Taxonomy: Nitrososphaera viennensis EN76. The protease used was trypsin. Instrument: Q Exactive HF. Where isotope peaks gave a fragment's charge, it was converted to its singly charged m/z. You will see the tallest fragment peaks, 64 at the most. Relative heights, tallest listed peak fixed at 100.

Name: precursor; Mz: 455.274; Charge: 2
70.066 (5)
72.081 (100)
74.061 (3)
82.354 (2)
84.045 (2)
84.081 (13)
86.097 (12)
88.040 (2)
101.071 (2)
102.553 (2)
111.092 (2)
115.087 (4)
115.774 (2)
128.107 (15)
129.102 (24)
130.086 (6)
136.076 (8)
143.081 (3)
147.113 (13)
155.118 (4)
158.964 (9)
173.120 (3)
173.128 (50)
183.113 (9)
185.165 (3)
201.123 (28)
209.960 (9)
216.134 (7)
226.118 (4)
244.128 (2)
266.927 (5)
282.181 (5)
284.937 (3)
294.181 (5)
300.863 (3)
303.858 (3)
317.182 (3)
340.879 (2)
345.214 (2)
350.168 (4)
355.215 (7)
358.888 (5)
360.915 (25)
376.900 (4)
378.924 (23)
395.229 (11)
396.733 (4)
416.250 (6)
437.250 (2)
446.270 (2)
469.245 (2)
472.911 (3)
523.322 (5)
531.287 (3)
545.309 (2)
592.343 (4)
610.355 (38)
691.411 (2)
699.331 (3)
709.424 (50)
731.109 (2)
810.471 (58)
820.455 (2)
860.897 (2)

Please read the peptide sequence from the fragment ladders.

The uncharged mass of the precursor at m/z 455.274 (2+) is 908.533 Da.

Reading the y ions from the C-terminus, with water plus a proton (19.018) as the start:
y1 147.113: +128.095 = K
y2 294.181: +147.068 = F
y3 395.229: +101.048 = T
y4 523.322: +128.093 = K
y5 610.355: +87.033 = S
y6 709.424: +99.069 = V
y7 810.471: +101.047 = T
From the last y ion to the whole peptide (MH+): 99.07 = V

Match: VTVSKTFK, calculated mass 908.533 Da.

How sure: firm
Ion assignments: 72.081: immonium V, 74.061: immonium T, 84.081: immonium K-NH3, 129.102: y1-H2O, 130.086: y1-NH3, 147.113: y1, 173.128: a2, 183.113: b2-H2O, 201.123: b2, 216.134: internal SK, 282.181: b3-H2O, 294.181: y2, 317.182: internal SKT, 355.215: y6++, 395.229: y3, 396.733: y7-H2O++, 416.250: internal TVSK, 446.270: precursor-H2O++, 523.322: y4, 592.343: y5-H2O, 610.355: y5, 691.411: y6-H2O, 709.424: y6, 810.471: y7